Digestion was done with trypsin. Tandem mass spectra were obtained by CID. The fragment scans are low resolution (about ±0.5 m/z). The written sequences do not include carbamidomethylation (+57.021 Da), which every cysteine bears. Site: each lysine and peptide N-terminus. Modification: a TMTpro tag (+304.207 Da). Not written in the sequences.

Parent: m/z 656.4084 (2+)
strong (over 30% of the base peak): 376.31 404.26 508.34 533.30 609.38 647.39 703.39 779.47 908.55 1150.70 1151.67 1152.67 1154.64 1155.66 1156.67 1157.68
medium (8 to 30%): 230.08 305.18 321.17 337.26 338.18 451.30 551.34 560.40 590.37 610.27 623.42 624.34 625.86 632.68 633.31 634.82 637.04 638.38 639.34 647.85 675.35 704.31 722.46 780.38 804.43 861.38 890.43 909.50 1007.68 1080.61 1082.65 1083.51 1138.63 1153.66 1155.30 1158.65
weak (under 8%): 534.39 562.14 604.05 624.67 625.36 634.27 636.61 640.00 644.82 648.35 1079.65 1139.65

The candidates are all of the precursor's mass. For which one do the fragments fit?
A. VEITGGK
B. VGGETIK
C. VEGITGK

Answer: C
b and y ions matched in the spectrum: 8 for A, 5 for B and 12 for C.

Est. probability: 99%
What each peak is: 451.30 y1, 508.34 y2, 609.38 y3, 722.46 y4, 779.47 y5, 908.55 y6, 404.26 b1, 533.30 b2, 590.37 b3, 703.39 b4, 804.43 b5, 861.38 b6, 376.31 a1, 647.39 precursor-H2O^2, 534.39 b2 13C, 610.27 y3 13C, 704.31 b4 13C, 780.38 y5 13C, 909.50 y6 13C